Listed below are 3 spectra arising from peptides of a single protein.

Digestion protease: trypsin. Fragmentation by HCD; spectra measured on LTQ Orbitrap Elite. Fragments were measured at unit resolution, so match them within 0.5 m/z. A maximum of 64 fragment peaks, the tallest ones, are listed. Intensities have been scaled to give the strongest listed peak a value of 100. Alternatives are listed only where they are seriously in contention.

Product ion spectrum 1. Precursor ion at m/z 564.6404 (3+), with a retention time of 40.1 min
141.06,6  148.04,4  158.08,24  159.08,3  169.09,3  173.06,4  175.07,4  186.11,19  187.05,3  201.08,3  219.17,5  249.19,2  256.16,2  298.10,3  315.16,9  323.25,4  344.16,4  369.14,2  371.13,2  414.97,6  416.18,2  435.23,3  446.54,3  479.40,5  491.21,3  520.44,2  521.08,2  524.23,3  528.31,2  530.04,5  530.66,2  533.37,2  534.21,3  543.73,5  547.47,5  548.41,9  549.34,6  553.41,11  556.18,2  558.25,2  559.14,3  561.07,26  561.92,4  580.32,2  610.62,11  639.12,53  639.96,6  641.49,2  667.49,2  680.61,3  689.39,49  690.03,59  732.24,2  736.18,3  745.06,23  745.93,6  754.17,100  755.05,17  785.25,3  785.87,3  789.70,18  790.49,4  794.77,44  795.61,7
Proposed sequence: NAETGVYEGLLTIRR, 0.99
Peak identities: 158.08 a2 or y1-17 | 169.09 b2-17 | 175.07 y1 | 186.11 b2 | 315.16 b3 | 414.97 y7^2 | 479.40 y8^2 | 561.07 y9^2 | 610.62 y10^2 | 639.12 y11^2 | 689.39 y12^2 | 745.06 y13-18^2 | 754.17 y13^2 | 789.70 y14^2

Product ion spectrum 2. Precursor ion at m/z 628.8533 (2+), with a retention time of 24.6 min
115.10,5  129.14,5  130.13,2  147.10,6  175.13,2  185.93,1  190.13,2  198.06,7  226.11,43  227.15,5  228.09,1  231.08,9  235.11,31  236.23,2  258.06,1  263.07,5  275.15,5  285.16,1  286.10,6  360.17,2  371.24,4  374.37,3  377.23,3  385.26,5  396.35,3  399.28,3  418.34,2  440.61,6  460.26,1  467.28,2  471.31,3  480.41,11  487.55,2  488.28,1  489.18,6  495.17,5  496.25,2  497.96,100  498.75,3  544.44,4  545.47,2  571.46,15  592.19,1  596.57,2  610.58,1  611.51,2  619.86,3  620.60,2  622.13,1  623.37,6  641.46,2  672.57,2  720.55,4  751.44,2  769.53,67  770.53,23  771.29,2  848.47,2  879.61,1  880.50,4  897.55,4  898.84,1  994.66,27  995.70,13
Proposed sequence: DFPQPQGLVKK, 0.99
Peak identities: 129.14 y1-18 | 147.10 y1 | 235.11 a2 | 263.07 b2 | 275.15 y2 | 374.37 y3 | 385.26 y7^2 | 471.31 b4-17 | 497.96 y9^2 | 544.44 y5 | 545.47 y5 isotope | 571.46 y10^2 | 619.86 prec-18^2 | 751.44 y7-18 | 769.53 y7 | 770.53 y7 isotope | 880.50 y8-17 | 897.55 y8 | 994.66 y9 | 995.70 y9 isotope

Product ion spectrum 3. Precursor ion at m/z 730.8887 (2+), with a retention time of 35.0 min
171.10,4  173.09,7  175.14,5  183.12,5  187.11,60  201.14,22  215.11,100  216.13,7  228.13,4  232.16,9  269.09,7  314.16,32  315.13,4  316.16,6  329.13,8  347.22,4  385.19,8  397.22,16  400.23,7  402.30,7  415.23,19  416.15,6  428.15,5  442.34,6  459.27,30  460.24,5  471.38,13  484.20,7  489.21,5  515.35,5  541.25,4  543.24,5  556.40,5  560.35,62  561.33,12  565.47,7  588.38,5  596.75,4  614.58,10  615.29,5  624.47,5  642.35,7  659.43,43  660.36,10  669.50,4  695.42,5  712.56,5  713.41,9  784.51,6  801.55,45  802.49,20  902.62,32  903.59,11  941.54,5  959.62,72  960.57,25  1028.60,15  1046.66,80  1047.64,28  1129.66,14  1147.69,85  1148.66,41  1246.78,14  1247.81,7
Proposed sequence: DVVTSGTAAVTGGLGR, 0.99
Peak identities: 175.14 y1 | 187.11 a2 | 215.11 b2 | 232.16 y2 | 314.16 b3 | 385.19 y4-17 | 397.22 b4-18 | 402.30 y4 | 415.23 b4 | 416.15 b4 isotope | 442.34 y5-17 | 459.27 y5 | 460.24 y5 isotope | 471.38 y11-18^2 | 484.20 b5-18 | 541.25 b6-18 | 560.35 y6 | 561.33 y6 isotope | 642.35 b7-18 | 659.43 y7 | 660.36 b7 | 712.56 y8-18 | 713.41 b8-18 or y8-17 | 801.55 y9 | 802.49 b9 | 902.62 y10 | 903.59 y10 isotope | 941.54 y11-18 | 959.62 y11 | 960.57 y11 isotope | 1028.60 y12-18 | 1046.66 y12 | 1047.64 y12 isotope | 1129.66 y13-18 | 1147.69 y13 | 1148.66 y13 isotope | 1246.78 y14 | 1247.81 y14 isotope

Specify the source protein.
Penicillin-binding protein 1A (Ccel_2876, B8I870, Ruminiclostridium cellulolyticum).

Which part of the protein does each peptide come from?
NAETGVYEGLLTIRR (455-469), DVVTSGTAAVTGGLGR (582-597), DFPQPQGLVKK (676-686).

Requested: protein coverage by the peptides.
The coverage comes to 42 of 861 residues, or 5%.